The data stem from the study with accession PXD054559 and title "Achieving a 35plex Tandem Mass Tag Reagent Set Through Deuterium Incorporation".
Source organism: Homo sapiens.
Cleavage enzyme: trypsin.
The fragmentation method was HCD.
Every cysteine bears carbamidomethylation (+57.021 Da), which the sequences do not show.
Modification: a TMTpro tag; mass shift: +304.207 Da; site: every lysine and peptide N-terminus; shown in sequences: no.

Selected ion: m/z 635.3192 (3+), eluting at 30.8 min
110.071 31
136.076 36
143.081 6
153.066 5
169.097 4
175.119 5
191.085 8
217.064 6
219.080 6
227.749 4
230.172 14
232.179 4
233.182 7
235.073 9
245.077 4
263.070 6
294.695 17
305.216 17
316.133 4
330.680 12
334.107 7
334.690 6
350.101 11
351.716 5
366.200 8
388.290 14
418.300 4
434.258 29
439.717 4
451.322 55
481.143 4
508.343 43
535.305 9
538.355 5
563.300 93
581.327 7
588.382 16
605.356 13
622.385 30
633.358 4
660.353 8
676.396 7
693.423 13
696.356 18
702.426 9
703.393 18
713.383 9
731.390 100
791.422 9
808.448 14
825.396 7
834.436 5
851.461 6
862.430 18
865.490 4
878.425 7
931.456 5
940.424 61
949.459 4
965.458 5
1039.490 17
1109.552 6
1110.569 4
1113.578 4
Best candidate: EEPAMSM[Oxidation]DANGK
Probability: 0.65
Other contenders: EEPAM[Oxidation]SMDANGK (confidence 0.35)
From protein: Coatomer subunit beta' (COPB2, P35606)
Organism: Homo sapiens
Identified fragments (best match):
451.32 → y1 +K
508.34 → y2 +G
622.39 → y3 +N
693.42 → y4 +A
808.45 → y5 +D
434.26 → b1 +E
563.30 → b2 +E
660.35 → b3 +P
731.39 → b4 +A
862.43 → b5 +M
949.46 → b6 +S
605.36 → y3-NH3
676.40 → y4-NH3
791.42 → y5-NH3
713.38 → b4-H2O
931.46 → b6-H2O
535.31 → a2
703.39 → a4
834.44 → a5
169.10 → internal-PA
191.09 → internal-MS-CO
217.06 → internal-SM[Oxidation]-H2O
219.08 → internal-MS
235.07 → internal-SM[Oxidation]
263.07 → internal-M[Oxidation]D
334.11 → internal-M[Oxidation]DA
350.10 → internal-SM[Oxidation]D
481.14 → internal-MSM[Oxidation]D
305.22 → intact tag
Another precursor seems to contribute: EFDEDVYNHK/3 at m/z 635.33, with b2 581.33, y2 588.38, b3 696.36, y3 702.43, b4 825.40, y4 865.49, b5 940.42, b6 1039.49